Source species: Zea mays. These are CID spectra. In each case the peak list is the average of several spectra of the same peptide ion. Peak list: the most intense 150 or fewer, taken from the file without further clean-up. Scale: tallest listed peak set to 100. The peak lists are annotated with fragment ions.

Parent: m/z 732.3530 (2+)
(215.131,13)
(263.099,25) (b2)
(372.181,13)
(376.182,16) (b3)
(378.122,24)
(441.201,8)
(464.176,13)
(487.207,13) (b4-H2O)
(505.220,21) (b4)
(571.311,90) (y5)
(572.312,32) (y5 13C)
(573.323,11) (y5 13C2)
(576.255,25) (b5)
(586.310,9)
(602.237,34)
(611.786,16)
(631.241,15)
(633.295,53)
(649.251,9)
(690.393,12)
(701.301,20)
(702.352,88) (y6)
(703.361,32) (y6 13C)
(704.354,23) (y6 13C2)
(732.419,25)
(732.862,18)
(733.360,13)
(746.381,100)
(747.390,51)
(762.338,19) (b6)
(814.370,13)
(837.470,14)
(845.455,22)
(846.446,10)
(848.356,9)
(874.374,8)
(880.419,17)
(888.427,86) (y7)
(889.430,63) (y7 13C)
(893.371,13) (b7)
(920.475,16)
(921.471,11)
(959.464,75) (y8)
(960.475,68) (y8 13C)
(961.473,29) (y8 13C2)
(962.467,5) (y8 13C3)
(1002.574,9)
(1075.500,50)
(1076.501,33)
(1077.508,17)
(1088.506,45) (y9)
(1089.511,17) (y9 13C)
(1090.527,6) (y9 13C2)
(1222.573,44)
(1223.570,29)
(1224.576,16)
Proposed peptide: FDIEAWMPGLER, 99%
Chemical formula: C67H98N16O19S
Theoretical neutral mass: 1462.6915 Da
Share of listed intensity explained: 51%
Bond coverage: 6 of 11